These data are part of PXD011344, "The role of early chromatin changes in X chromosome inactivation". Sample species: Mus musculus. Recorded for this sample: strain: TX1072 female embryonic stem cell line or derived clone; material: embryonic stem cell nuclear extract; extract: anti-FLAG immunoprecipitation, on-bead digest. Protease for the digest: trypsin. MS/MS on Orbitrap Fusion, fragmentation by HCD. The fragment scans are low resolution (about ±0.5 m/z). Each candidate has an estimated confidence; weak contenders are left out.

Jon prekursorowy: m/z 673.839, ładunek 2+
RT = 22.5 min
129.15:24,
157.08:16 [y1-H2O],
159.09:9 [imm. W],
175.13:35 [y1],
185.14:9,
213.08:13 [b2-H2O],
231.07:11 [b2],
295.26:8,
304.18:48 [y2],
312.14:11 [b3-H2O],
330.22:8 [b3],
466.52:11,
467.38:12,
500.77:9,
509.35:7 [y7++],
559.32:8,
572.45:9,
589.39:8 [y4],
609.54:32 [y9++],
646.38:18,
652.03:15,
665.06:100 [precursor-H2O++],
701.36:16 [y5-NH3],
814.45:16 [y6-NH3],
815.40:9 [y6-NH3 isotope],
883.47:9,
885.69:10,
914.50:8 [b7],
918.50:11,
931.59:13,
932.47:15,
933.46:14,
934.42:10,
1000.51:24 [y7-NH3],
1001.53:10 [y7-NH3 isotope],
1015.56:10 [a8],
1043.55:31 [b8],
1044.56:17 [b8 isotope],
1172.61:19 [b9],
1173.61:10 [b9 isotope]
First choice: ETVWLEREER [99%]
Intensity explained: 69%
Bonds covered: 7 of 9
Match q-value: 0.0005
Source protein: Ensconsin (Map7, O88735)
Precursor neutral mass: 1345.663 Da
Residues whose order the peaks leave open: W4-E6